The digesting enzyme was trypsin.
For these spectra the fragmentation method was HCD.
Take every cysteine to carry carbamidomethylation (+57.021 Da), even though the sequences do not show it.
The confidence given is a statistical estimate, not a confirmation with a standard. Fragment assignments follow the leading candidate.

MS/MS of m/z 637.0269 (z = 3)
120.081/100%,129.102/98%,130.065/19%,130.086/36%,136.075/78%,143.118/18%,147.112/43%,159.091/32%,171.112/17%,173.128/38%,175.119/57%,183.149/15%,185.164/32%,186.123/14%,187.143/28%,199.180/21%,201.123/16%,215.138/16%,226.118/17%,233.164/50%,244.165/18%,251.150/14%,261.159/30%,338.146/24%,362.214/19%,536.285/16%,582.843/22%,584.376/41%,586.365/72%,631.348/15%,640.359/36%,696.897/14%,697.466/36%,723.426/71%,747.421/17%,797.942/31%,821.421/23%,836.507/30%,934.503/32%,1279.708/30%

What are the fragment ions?
175.12  y1+
586.37  y5+
723.43  y6+
362.21  y6++
836.51  y7+
582.84  y10++
1279.71  y11+
640.36  y11++
696.90  y12++
797.94  y14++
631.35  parent-NH3+++
159.09  immonium W

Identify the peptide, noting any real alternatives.
1) KWTTLN(+0.98)SLQLHGLQLR, probability 0.90
2) KWTTLNSLQ(+0.98)LHGLQLR, probability 0.05
Positional isomers that this scan does not fully resolve.

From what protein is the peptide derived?
RNA cytosine C(5)-methyltransferase NSUN2 (NSUN2, Q08J23), residues 286 to 301.

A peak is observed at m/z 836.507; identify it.
What appears at m/z 836.507 is y7+, namely the last 7 residues (LHGLQLR), charge 1+.

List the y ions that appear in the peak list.
y1, y5, y6, y7, y10, y11, y12 and y14.